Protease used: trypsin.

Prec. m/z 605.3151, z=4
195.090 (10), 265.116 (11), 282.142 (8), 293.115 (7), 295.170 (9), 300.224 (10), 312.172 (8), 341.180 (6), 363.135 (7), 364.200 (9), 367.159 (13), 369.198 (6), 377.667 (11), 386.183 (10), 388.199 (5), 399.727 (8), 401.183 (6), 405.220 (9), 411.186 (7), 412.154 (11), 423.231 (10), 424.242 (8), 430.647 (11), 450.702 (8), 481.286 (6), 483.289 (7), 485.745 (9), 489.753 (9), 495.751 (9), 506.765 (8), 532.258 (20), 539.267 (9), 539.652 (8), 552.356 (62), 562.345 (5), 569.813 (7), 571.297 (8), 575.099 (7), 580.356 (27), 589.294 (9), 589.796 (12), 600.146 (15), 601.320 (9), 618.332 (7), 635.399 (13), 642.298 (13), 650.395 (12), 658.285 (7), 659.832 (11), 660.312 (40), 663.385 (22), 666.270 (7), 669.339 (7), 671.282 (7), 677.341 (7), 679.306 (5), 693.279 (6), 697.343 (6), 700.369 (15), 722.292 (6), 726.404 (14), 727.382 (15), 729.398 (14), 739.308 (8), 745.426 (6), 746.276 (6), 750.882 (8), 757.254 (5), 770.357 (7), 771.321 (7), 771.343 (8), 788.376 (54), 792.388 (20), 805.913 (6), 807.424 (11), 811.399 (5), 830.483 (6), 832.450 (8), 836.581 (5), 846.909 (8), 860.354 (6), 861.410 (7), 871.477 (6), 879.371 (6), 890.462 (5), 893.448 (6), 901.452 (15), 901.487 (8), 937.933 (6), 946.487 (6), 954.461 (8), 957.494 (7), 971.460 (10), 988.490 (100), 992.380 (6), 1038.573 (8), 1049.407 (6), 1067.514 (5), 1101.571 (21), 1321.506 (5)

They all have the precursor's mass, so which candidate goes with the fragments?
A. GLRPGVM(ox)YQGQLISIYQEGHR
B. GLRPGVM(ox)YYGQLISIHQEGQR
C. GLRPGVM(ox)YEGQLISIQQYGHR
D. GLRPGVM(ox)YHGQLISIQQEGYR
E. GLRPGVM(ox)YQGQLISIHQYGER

Result: C, GLRPGVM(ox)YEGQLISIQQYGHR. For the b and y ions, the match counts are 7 for A, 8 for B, 14 for C, 6 for D and 5 for E.

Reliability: very strong
Peak labels:
312.172  y2 +HR
369.198  y3 +G
532.258  y4 +Y
660.312  y5 +Q
788.376  y6 +Q
901.452  y7 +I
988.490  y8 +S
1101.571  y9 +I
700.369  y12++ +GQL
481.286  b5
580.356  b6 +V
727.382  b7 +M(ox)
364.200  b7++
890.462  b8 +Y
771.343  y6-NH3
386.183  y6-NH3++
971.460  y8-NH3
485.745  y8-H2O++
562.345  b6-H2O
663.385  b7-CH4SO
750.882  b14-NH3++
807.424  b15-NH3++
552.356  a6
401.183  internal PGVM(ox)